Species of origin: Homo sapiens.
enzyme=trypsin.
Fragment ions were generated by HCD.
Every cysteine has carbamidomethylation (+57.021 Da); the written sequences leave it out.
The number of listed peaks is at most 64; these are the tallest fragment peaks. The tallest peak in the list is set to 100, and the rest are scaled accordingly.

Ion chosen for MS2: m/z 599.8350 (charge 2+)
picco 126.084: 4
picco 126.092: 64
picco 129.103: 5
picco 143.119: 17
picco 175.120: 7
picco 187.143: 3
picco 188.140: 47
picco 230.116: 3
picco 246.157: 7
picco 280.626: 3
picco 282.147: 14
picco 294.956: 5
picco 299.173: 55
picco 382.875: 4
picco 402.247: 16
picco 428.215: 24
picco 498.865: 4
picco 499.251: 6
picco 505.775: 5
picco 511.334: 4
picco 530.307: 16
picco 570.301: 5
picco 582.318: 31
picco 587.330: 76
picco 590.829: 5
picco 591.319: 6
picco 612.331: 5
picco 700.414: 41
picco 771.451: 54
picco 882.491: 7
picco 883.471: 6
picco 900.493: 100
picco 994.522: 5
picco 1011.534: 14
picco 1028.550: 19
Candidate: (ac)-KQEALGQGVAR [85%] or K(ac)QEALGQGVAR [15%]
The fragments leave the site open.
Calculated monoisotopic mass: 1197.6466 Da; Precursor mass error: +7.4 ppm; Backbone bonds with an ion: 9 of 10; Protein's organism: Homo sapiens
Fragment matches, taking the likeliest candidate:
a1: 143.119
y1: 175.120
y2: 246.157
b2-NH3: 282.147
b2: 299.173
y4: 402.247
b3: 428.215
b4: 499.251
y10-H2O 2+: 505.775
y5: 530.307
y6-NH3: 570.301
y6: 587.330
precursor-H2O 2+: 590.829
precursor-NH3 2+: 591.319
b5: 612.331
y7: 700.414
y8: 771.451
y9-H2O: 882.491
y9-NH3: 883.471
y9: 900.493
y10-NH3: 1011.534
y10: 1028.550